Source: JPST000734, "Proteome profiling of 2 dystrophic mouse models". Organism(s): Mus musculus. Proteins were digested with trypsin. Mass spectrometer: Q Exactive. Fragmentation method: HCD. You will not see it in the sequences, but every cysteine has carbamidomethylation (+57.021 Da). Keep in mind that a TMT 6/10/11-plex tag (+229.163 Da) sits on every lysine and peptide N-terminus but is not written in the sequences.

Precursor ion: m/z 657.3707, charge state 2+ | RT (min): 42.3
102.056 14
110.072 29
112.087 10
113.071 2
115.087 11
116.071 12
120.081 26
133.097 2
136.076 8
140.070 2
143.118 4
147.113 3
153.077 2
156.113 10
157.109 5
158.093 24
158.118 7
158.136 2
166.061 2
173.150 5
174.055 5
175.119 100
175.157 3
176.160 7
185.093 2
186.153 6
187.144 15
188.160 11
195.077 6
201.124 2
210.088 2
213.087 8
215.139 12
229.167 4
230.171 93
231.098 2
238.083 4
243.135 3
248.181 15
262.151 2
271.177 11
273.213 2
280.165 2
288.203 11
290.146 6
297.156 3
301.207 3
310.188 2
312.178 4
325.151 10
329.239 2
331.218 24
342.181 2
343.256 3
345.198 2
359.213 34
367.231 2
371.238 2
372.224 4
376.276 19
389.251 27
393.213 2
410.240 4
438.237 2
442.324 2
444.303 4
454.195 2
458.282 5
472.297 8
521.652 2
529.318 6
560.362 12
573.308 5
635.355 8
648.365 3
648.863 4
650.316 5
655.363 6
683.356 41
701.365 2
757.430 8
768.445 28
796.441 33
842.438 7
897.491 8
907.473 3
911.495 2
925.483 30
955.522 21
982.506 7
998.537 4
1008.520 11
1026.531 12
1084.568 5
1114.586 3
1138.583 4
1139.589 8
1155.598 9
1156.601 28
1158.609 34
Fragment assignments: 102.056: immonium E, 112.087: immonium R-NH3, 157.109: y1-H2O, 158.093: y1-NH3, 175.119: y1, 230.171: intact tag, 271.177: y2-NH3, 288.203: y2, 325.151: int. ID[-18.0106]GG, 331.218: a1, 359.213: b1, 371.238: y3-H2O, 372.224: y3-NH3, 389.251: y3, 444.303: a2, 472.297: b2, 648.365: precursor-H2O^2+, 648.863: precursor-H2O^2+ M+1, 655.363: a5, 683.356: b5, 768.445: a6, 796.441: b6, 842.438: y8, 897.491: a7, 907.473: b7-H2O, 925.483: b7, 955.522: y9, 998.537: a8, 1008.520: b8-H2O, 1026.531: b8
Ranking:
#1 EID[-18.0106]GGLETLR, probability 85%
Modifications: dehydration on D3
Monoisotopic mass: 1312.7190 Da
Intensity explained: 57%
Backbone bonds with an ion: 7 of 9
Stretches of unproven order: D3-G5